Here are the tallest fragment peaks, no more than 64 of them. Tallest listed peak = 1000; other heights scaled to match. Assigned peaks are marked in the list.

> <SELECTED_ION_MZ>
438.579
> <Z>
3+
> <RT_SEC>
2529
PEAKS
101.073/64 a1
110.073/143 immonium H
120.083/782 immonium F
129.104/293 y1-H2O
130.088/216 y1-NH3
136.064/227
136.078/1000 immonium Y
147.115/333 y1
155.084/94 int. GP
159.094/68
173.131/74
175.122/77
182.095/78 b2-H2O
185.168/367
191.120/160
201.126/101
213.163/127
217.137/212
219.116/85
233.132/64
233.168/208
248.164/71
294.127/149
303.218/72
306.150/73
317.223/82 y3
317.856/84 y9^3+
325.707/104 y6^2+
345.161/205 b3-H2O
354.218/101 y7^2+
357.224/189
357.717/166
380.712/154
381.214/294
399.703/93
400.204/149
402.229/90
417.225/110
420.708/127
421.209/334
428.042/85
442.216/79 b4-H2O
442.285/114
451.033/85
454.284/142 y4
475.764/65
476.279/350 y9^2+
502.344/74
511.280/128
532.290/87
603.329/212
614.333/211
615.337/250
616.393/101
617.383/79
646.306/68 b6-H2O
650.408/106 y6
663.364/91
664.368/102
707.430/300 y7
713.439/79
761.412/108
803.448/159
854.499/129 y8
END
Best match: QAYPFGPVHGLK (0.99)
Modifications: none
Explained intensity: 45%
Cleavage: one end was not made by the enzyme

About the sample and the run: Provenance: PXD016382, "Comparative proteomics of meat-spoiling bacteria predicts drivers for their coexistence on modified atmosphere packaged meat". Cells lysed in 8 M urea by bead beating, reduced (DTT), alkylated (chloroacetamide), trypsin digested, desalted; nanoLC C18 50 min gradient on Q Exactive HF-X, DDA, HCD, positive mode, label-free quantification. Sample conditions: material: bacterial cells; medium: meat simulation medium; time: exponential growth phase. Proteins were subjected to digestion with trypsin. How were the spectra acquired? On Q Exactive HF-X, using HCD.